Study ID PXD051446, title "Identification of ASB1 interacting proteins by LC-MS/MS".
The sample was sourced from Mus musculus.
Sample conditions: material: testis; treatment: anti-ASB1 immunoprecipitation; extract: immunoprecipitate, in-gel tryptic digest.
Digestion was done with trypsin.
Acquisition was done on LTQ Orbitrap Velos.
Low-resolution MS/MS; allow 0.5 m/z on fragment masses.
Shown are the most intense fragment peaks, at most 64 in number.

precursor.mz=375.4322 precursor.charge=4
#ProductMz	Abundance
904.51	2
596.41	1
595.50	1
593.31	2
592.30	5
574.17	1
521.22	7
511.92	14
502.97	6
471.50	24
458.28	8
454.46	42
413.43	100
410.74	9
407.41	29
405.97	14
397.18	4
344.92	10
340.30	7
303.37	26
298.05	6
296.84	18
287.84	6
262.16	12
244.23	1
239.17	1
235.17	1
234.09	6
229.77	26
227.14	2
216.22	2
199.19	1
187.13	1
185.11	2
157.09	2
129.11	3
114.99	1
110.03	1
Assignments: 458.28 y4; 229.77 y4^2; 405.97 y8^2; 454.46 y9^2; 303.37 y9^3; 511.92 y10^2; 413.43 y12^3; 471.50 y13^3; 262.16 b2; 592.30 b5; 296.84 b5^2; 904.51 b9; 521.22 b10^2; 502.97 y10-18^2; 407.41 y12-18^3; 234.09 a2; 593.31 b5 M+1
Peptide: SC[+71.0371]SKDPSGAHPSVR (probable)
Calculated monoisotopic mass: 1497.6994 Da
Precursor mass error: +0.2 ppm
Cleavages seen: 7 of 13
From protein: KH domain-containing, RNA-binding, signal transduction-associated protein 1 (Khdrbs1, Q60749)
Residues: 18-31
Protein's organism: Mus musculus
Stretches of unproven order: S3-K4, S7-A9, P11-R14